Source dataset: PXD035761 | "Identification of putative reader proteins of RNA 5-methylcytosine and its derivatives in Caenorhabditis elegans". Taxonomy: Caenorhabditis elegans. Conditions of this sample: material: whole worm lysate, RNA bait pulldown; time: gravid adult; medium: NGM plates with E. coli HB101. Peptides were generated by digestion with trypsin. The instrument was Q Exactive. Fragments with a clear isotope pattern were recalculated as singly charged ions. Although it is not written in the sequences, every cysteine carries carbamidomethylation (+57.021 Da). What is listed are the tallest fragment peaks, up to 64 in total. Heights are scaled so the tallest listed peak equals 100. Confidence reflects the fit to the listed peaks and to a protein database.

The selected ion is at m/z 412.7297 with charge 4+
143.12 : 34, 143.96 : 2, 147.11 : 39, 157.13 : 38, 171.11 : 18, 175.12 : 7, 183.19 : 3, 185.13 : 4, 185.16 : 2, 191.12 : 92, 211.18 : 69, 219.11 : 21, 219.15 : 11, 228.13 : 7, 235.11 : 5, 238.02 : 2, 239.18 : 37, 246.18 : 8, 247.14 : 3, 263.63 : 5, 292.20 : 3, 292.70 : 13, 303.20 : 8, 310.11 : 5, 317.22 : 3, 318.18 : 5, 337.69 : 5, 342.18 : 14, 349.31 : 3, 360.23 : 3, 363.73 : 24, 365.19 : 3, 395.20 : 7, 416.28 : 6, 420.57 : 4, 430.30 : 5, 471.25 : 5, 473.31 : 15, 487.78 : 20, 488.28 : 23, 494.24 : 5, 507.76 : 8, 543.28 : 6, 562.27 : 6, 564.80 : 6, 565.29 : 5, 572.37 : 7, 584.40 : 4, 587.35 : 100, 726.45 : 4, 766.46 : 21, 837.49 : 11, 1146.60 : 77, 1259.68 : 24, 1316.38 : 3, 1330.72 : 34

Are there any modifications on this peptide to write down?
Modifications to report: none.

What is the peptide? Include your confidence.
1. AFVAIGDHAGHVGLGVK 99%

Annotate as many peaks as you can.
a2	191.12
y12	1146.60
y1	147.11
AI-CO internal	157.13
y14	1330.72
VA-CO internal	143.12
y13	1259.68
y10²⁺ iso1	488.28
y8	766.46
b2	219.11
y10²⁺	487.78
VA internal	171.11
y5	473.31
FV-CO internal	219.15
y9	837.49
y3	303.20
y2	246.18
GLG internal	228.13
y6	572.37
y12-H2O²⁺	564.80
y4	416.28
b3	318.18
GDH internal	310.11
y12-NH3²⁺	565.29
AI internal	185.13
y13³⁺	420.57
FV internal	247.14
AGHV internal	365.19

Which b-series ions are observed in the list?
b2 and b3.

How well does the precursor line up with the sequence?
With a calculated m/z of 412.7296, the error comes to +0.3 ppm.

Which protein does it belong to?
Small ribosomal subunit protein uS5 (rps-2, P51403), residues 122 to 138.

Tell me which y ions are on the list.
y1, y2, y3, y4, y5, y6, y8, y9, y10, y12, y13 and y14.